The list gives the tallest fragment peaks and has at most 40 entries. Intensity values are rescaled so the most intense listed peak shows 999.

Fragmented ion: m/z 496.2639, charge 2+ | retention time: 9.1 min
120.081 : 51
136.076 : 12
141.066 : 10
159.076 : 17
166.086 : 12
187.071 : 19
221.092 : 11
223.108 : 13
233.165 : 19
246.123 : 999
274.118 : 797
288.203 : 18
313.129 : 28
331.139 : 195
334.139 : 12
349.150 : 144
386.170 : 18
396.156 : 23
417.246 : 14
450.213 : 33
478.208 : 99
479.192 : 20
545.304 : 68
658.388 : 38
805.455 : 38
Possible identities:
  GEFIQEIR - good
Modified residues: none | Calculated mass: 990.5134 Da | Precursor error: -0.2 ppm | Cleavages seen: 5 of 7 | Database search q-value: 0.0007
Ion assignments: 288.203 = y2, 417.246 = y3, 545.304 = y4, 658.388 = y5, 805.455 = y6, 187.071 = b2, 334.139 = b3, 159.076 = a2, 120.081 = immonium F

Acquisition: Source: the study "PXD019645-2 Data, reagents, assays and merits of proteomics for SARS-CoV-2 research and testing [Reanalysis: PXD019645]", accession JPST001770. Digestion of the proteins employed trypsin. Acquired on Orbitrap Fusion Lumos.